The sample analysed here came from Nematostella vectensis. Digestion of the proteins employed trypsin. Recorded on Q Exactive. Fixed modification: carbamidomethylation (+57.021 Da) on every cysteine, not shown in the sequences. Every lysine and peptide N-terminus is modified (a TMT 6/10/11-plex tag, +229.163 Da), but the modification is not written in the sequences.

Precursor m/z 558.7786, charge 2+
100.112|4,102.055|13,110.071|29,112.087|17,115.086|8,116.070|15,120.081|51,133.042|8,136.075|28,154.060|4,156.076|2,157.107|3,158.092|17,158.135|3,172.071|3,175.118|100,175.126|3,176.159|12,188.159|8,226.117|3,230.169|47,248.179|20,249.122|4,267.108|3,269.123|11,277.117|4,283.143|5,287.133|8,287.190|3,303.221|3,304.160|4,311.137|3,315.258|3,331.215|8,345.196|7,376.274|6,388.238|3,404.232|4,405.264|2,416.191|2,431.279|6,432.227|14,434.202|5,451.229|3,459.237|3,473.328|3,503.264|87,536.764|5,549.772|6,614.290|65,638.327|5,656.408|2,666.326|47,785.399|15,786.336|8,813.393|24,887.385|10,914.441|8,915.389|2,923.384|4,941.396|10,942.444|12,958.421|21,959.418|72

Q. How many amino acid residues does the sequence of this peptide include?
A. 7 residues long.

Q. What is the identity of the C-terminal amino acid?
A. Arginine (R).

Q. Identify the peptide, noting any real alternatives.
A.
#1 TGDYFER: 0.99

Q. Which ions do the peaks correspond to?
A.
y1: 175.118
b3: 503.264
y4: 614.290
immonium F: 120.081
tag ion: 230.169
b4: 666.326
immonium Y: 136.075
b5: 813.393
immonium R-NH3: 112.087
y1-NH3: 158.092
a5: 785.399
immonium E: 102.055
y2-NH3: 287.133
b1: 331.215
y6: 786.336
p-H2O++: 549.772
a4: 638.327
y3-NH3: 434.202
internal YF-CO: 283.143
internal FE: 277.117
y2: 304.160
internal FE-CO: 249.122
y3: 451.229
a1: 303.221
internal YF: 311.137
b2: 388.238
y1-H2O: 157.107